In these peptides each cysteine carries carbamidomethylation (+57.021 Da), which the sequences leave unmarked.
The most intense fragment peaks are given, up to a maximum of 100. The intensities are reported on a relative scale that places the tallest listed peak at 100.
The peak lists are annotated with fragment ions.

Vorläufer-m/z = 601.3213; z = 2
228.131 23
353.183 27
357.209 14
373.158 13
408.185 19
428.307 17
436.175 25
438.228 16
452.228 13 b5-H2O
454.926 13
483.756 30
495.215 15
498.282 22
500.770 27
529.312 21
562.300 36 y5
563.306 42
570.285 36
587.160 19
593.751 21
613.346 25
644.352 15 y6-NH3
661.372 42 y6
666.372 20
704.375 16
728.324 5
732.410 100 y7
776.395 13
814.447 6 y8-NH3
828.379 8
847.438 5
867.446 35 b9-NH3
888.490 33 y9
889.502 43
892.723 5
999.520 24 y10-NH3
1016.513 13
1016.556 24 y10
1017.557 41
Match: GQQGVAVMINGK (confidence 90%)
PTMs: none
Chemical formula: C50H88N16O16S
Monoisotopic mass: 1200.6285 Da
Share of listed intensity explained: 35%
Precursor neutral mass: 1200.628 Da
Stretches of unproven order: G1-Q2, G4-V5, M8-K12

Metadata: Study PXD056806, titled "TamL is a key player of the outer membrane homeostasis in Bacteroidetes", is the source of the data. The sample was obtained from Flavobacterium johnsoniae. The sample: medium: CYE medium. For digestion, trypsin was used. The instrument used was timsTOF Pro.